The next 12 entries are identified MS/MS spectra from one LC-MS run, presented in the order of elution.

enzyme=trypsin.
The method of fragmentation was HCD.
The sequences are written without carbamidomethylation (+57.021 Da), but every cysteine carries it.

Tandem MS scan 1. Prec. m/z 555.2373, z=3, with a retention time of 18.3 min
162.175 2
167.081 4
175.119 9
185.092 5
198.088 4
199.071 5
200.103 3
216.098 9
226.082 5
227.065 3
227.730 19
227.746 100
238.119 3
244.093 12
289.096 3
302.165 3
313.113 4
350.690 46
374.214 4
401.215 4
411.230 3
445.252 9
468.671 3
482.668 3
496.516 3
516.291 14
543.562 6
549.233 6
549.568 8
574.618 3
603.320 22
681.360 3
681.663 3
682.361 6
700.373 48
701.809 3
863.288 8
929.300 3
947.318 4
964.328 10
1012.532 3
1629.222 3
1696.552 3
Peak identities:
175.12: y1
374.21: y3
445.25: y4
516.29: y5
603.32: y6
302.17: y6 2+
700.37: y7
350.69: y7 2+
401.22: y8 2+
244.09: b2
863.29: b7
964.33: b8
682.36: y7-H2O
701.81: y13-H2O 2+
226.08: b2-H2O
227.07: b2-NH3
313.11: b3-H2O
216.10: a2
549.23: precursor-H2O 3+
549.57: precursor-NH3 3+
167.08: int PS-H2O
185.09: int PS
200.10: int AQ
289.10: int CQ
First choice: NESCQDETPSAAAQR
Match probability: 0.99
Modified residues: only the fixed ones
Bonds covered: 8 of 14
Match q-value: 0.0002

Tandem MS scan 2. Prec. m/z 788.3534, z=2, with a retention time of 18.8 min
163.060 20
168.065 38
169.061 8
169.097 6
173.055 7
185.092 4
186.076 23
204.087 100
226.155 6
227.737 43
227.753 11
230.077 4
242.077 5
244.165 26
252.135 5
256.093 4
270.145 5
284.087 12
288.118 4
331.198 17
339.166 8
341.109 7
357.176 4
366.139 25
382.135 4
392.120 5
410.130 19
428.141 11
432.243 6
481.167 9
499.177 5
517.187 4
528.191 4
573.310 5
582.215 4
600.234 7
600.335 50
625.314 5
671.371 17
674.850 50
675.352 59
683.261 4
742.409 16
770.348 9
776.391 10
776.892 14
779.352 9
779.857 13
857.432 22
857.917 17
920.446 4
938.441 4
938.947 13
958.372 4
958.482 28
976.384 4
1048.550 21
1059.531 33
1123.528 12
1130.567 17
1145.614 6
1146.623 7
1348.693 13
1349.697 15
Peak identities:
244.17: y2
331.20: y3
432.24: y4
600.34: y6
671.37: y7
742.41: y8
857.43: y9
958.48: y10
1059.53: y11
1130.57: y12
517.19: b6
976.38: b11
226.16: y2-H2O
169.06: b2-H2O
284.09: b3-H2O
341.11: b4-H2O
428.14: b5-H2O
499.18: b6-H2O
958.37: b11-H2O
779.35: precursor-H2O 2+
230.08: int GDG
252.14: int PAT-H2O
270.15: int PAT
288.12: int TDA
357.18: int PATS
779.86: precursor-H2O 2+ M+1
First choice: EGDGSATTDAAPATSPK
Match probability: 0.90
Modified residues: none
Bonds covered: 10 of 16

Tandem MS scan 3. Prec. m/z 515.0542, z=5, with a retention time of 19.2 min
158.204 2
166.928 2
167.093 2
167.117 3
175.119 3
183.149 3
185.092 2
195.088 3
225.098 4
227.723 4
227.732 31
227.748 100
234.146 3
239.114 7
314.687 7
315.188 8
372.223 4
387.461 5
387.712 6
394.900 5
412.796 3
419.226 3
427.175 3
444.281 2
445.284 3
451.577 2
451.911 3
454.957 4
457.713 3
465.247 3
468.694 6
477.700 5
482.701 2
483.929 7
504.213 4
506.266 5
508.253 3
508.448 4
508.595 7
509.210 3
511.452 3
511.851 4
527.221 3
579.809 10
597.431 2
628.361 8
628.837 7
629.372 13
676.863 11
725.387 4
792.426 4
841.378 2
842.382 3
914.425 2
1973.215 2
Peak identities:
175.12: y1
579.81: y10 2+
419.23: y11 3+
676.86: y12 2+
451.58: y12 3+
725.39: y13 2+
483.93: y13 3+
225.10: b2
527.22: b6
427.18: b9 2+
477.70: b10 2+
509.21: b6-H2O
468.69: b10-H2O 2+
504.21: b11-H2O 2+
511.45: precursor-H2O 5+
451.91: y12 3+ M+1
First choice: SHSGASPDNTAPPPPPPRPQPSHSR
Match probability: 0.90
Modified residues: none
Bonds covered: 9 of 24
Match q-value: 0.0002

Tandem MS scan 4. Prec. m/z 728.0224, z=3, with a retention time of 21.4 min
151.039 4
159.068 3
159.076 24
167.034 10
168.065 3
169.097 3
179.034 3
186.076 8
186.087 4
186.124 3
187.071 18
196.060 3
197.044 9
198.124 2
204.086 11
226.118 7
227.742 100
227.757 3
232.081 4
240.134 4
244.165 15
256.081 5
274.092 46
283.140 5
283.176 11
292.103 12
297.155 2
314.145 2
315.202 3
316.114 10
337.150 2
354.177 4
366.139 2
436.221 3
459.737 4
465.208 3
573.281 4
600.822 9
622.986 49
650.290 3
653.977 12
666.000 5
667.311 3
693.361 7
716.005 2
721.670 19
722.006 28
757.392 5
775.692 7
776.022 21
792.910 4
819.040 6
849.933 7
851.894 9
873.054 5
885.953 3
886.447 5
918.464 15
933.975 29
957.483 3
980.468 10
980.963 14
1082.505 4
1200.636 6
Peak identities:
244.17: y2
315.20: y3
693.36: y7
918.46: y9
459.74: y9 2+
1200.64: y12
600.82: y12 2+
757.39: y15 2+
792.91: y16 2+
849.93: y17 2+
933.98: y19 2+
622.99: y19 3+
666.00: y20 3+
187.07: b2
316.11: b3
159.08: a2
283.14: int PAN
283.18: int PGK
297.16: int PQA
314.15: int NAQ
354.18: int PANA
First choice: DAEPANAQGQPGKPQASGYAPK
Match probability: 0.90
Modified residues: none
Bonds covered: 10 of 21
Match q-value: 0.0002

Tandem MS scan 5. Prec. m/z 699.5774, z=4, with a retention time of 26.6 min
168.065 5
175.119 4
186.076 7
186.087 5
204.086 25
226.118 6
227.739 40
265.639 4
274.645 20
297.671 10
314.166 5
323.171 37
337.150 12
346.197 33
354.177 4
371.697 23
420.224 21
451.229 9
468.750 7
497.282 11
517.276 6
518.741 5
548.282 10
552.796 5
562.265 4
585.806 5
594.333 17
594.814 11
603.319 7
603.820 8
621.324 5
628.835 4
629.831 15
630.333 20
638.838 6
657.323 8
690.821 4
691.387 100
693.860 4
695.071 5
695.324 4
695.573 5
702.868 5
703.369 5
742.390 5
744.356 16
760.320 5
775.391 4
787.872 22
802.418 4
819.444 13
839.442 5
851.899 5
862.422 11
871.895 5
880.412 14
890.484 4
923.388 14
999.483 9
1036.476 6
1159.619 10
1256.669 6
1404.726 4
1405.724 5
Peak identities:
175.12: y1
775.39: y6
862.42: y7
999.48: y8
657.32: y12 2+
744.36: y14 2+
787.87: y15 2+
851.90: y16 2+
880.41: y17 2+
760.32: b7
923.39: b8
1036.48: b9
518.74: b9 2+
871.90: y17-NH3 2+
695.07: precursor-H2O 4+
695.32: precursor-NH3 4+
695.57: precursor-NH3 4+ M+1
First choice: SSPHSTYYIGQSSSGGSIHSTLEQER
Match probability: 0.90
Modified residues: none
Bonds covered: 11 of 25
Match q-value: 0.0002
Probably co-isolated: QPQPPPPPPPATAQPPPGAPR (3+, m/z 699.04): b2 226.12, b3 354.18, b4 451.23, y5 497.28, b5 548.28, y6 594.33, y7 691.39, b7 742.39, y8 819.44, b8 839.44, y9 890.48, y12 1159.62, y13 1256.67, b14 1404.73

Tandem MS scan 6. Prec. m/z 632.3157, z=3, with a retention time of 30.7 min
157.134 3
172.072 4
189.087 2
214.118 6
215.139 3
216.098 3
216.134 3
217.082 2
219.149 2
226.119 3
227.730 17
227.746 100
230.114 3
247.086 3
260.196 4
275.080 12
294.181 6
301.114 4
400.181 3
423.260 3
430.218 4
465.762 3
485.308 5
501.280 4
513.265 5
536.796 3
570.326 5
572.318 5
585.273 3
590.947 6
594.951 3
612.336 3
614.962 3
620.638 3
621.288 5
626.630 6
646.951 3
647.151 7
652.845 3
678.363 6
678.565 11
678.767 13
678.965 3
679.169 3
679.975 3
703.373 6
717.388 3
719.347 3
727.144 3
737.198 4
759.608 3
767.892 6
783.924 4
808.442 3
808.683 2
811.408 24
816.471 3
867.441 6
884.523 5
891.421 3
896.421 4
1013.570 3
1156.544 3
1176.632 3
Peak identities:
294.18: y2
867.44: y7
214.12: b2
400.18: b4
513.27: b5
612.34: b6
First choice: VNGEIVQSSNTNQMVFK
Match probability: 0.90
Modified residues: none
Bonds covered: 6 of 16
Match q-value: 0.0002
Probably co-isolated: NCSETQYESKVFYLK (3+, m/z 632.63): y2 260.20, b2 275.08, y3 423.26, y4 570.33, y7 884.52, y8 1013.57, y9 1176.63

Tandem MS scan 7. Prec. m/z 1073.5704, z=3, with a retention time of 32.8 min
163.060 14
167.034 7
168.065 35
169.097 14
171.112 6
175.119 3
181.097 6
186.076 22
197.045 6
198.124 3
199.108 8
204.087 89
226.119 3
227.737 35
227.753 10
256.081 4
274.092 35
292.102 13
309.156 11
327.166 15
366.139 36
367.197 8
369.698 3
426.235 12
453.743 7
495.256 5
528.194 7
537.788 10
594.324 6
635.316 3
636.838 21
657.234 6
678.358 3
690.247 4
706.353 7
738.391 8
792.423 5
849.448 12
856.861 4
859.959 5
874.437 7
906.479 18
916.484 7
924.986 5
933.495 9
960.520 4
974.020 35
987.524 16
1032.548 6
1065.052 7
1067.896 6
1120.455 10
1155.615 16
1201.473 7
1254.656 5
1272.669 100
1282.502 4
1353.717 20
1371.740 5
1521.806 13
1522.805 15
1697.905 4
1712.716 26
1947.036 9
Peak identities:
175.12: y1
738.39: y8
369.70: y8 2+
906.48: y10
453.74: y10 2+
537.79: y12 2+
1272.67: y14
636.84: y14 2+
1371.74: y15
1697.91: y18
849.45: y18 2+
933.50: y20 2+
1032.55: y22 2+
169.10: b2
916.48: b10
987.52: b11
1155.62: b13
1353.72: b15
1521.81: b17
1947.04: b21
1254.66: y14-H2O
924.99: y20-NH3 2+
1067.90: precursor-NH3 3+
226.12: int GPA
309.16: int GPGP
327.17: int PTQ
367.20: int PAPT
426.24: int PTQV
495.26: int PAPTQ
594.32: int PAPTQV
1522.81: b17 M+1
First choice: APLPPSGPAQAPAPTPAPTQVPTPAPAPASGPGPR
Match probability: 0.90
Modified residues: none
Bonds covered: 12 of 34
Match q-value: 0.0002

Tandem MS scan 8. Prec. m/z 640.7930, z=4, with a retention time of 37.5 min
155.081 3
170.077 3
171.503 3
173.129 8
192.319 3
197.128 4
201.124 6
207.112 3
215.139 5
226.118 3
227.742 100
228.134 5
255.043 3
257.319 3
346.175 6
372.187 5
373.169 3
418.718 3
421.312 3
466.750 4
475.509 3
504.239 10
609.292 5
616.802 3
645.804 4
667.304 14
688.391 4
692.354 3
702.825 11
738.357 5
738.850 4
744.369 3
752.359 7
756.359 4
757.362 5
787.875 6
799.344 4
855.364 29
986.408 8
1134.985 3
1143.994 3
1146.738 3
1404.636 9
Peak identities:
504.24: y4
667.30: y5
855.36: y7
986.41: y8
201.12: b2
645.80: b11 2+
1404.64: b13
702.83: b13 2+
752.36: b14 2+
787.88: b15 2+
372.19: y3-H2O
373.17: y3-NH3
346.18: b3-H2O
173.13: a2
228.13: int GVA
First choice: VTYLVHDFEEGGGVAMGMYNQDK
Match probability: 0.90
Modified residues: none
Bonds covered: 8 of 22
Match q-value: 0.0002

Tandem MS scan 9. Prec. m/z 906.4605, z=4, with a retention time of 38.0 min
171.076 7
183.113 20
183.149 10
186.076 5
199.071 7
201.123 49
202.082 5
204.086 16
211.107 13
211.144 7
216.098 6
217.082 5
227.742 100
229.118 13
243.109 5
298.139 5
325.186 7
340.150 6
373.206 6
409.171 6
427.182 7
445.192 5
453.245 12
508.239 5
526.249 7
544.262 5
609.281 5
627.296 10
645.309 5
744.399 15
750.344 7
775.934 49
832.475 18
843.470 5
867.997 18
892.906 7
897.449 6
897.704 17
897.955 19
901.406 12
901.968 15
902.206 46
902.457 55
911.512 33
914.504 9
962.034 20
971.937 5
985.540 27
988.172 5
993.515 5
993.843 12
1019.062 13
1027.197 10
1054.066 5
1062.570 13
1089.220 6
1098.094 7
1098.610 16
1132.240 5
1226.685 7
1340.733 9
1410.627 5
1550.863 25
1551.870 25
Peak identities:
373.21: y3
744.40: y6
843.47: y7
914.50: y8
985.54: y9
1226.69: y11
1340.73: y12
1550.86: y14
775.93: y14 2+
832.48: y15 2+
868.00: y16 2+
911.51: y17 2+
962.03: y18 2+
1019.06: y19 2+
1062.57: y20 2+
1098.09: y21 2+
993.52: y27 3+
1027.20: y28 3+
1089.22: y30 3+
1132.24: y31 3+
229.12: b2
445.19: b4
544.26: b5
645.31: b6
750.34: b13 2+
901.41: b16 2+
1054.07: y20-NH3 2+
211.11: b2-H2O
340.15: b3-H2O
427.18: b4-H2O
526.25: b5-H2O
627.30: b6-H2O
1410.63: b12-H2O
971.94: b18-NH3 2+
201.12: a2
902.21: precursor-NH3 4+
183.15: int LP-CO
199.07: int ES-H2O
202.08: int SN
211.14: int LP
216.10: int NT
217.08: int ES
243.11: int NQ
325.19: int PIN
453.25: int PINQ
902.46: precursor-NH3 4+ M+1
993.84: y27 3+ M+1
1551.87: y14 M+1
First choice: EVESVTPEHCIFASNTSALPINQIAAVSQRPEK
Match probability: 0.99
Modified residues: only the fixed ones
Bonds covered: 20 of 32
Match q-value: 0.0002

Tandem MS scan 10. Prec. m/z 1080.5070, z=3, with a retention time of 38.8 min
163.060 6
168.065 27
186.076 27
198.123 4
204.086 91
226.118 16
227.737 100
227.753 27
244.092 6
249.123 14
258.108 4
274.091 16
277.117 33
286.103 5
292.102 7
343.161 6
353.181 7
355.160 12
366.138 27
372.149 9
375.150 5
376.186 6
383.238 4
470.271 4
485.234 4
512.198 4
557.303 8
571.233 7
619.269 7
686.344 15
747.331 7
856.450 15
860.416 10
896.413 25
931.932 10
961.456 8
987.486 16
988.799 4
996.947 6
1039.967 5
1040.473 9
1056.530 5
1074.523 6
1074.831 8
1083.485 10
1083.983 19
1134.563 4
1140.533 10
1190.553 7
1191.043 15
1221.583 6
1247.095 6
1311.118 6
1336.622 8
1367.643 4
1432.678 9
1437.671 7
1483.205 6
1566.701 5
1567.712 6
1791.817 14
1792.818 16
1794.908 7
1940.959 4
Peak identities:
383.24: y3
470.27: y4
557.30: y5
686.34: y6
856.45: y8
987.49: y9
1134.56: y10
1221.58: y11
1336.62: y12
1437.67: y13
1566.70: y14
1791.82: y16
896.41: y16 2+
931.93: y17 2+
1039.97: y19 2+
1083.49: y20 2+
1190.55: y22 2+
1247.10: y23 2+
1311.12: y24 2+
1432.68: y26 2+
277.12: b2
376.19: b3
619.27: b5
747.33: b6
860.42: b7
961.46: b8
1056.53: b9-H2O
249.12: a2
1074.83: precursor-NH3 3+
343.16: int VDQ
355.16: int PQE
372.15: int DQQ
375.15: int SSEA
485.23: int DQQL
571.23: int PQETD
1040.47: y19 2+ M+1
1083.98: y20 2+ M+1
1567.71: y14 M+1
1792.82: y16 M+1
First choice: FEVDQQLTLSSEAPQETDSFMGIESSHVK
Match probability: 0.99
Modified residues: none
Bonds covered: 21 of 28
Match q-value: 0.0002

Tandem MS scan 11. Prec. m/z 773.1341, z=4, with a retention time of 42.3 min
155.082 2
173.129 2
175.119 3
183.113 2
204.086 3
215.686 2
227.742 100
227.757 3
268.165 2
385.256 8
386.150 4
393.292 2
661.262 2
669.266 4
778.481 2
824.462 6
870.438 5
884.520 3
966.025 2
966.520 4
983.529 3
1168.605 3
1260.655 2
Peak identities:
175.12: y1
385.26: y3
870.44: y7
983.53: y8
1168.61: y10
824.46: y15 2+
966.03: y18 2+
661.26: b6
966.52: y18 2+ M+1
First choice: DSQGLCIPCQPGEPGLLVGQINQQDPLR
Match probability: 0.90
Modified residues: only the fixed ones
Bonds covered: 8 of 27
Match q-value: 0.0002

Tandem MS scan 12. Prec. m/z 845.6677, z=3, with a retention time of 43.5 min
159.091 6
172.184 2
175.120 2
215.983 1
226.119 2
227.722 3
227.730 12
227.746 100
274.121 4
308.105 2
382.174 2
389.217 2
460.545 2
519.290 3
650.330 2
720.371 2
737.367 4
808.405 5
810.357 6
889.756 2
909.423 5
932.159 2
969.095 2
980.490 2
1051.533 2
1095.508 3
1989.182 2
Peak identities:
175.12: y1
519.29: y5
650.33: y6
810.36: y7
909.42: y8
1095.51: y9
159.09: Imm-W
First choice: MTCTGCMQYFCWVCMGSLSR
Match probability: 0.90
Modified residues: only the fixed ones
Bonds covered: 6 of 19
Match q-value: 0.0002